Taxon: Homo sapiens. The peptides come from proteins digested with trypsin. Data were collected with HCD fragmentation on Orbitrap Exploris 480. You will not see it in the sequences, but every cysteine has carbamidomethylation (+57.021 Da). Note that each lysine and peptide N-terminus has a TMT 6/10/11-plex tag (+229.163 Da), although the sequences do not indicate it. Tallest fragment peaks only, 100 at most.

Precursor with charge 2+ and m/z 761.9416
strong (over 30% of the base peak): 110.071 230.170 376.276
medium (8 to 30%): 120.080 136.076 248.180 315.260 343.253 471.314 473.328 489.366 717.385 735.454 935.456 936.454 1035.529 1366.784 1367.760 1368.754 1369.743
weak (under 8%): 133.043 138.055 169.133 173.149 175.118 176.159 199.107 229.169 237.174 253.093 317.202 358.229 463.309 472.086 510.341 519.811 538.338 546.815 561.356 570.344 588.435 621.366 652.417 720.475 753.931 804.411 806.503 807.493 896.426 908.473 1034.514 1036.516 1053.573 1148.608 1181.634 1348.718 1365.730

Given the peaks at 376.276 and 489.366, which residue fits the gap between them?
The residue mass of leucine or isoleucine (L/I) is 113.084, which matches the gap of 113.090.

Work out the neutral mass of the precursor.
1521.869 Da, found by subtracting 1.00728 from the m/z and multiplying the difference by 2.

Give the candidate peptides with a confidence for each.
IQMDSMVIK [firm]

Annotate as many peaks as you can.
ion	m/z
cleaved tag	230.170
a1	315.260
b1	343.253
y1	376.276
b2	471.314
y2	489.366
y3	588.435
b4	717.385
b5	804.411
y5	806.503
b6	935.456
b6 isotope	936.454
b7	1034.514
y7-NH3	1035.529

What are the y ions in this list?
y1, y2, y3 and y5.

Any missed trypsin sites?
Missed sites: 0.